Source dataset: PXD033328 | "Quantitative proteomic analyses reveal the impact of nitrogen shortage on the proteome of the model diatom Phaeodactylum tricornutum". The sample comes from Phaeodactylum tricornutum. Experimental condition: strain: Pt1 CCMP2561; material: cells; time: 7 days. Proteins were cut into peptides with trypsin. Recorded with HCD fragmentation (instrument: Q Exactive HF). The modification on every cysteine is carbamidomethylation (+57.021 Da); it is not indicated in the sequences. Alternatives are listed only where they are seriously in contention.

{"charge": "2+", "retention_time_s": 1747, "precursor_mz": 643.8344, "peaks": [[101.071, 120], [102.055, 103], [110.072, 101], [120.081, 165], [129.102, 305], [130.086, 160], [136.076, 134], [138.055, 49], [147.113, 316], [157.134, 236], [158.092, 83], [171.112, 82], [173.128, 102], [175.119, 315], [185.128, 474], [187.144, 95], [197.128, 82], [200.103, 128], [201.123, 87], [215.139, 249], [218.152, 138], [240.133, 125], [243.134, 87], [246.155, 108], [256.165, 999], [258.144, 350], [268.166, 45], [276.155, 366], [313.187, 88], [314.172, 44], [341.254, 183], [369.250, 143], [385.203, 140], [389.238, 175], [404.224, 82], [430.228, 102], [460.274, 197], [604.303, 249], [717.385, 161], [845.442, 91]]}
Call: ELAQQIAEQTR
Match probability: 90%
PTMs: none; Theoretical neutral mass: 1285.6626 Da; Share of listed intensity explained: 23%; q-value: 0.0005; Source protein: ATP-dependent RNA helicase (PTTT1_LOCUS31719, A0A8J9X6I7); Species: Phaeodactylum tricornutum
Marked peaks: 101.071: immonium Q; 102.055: a1; 158.092: y1-NH3; 175.119: y1; 215.139: a2; 243.134: b2; 313.187: internal LAQ; 314.172: b3; 404.224: y3; 604.303: y5; 717.385: y6; 845.442: y7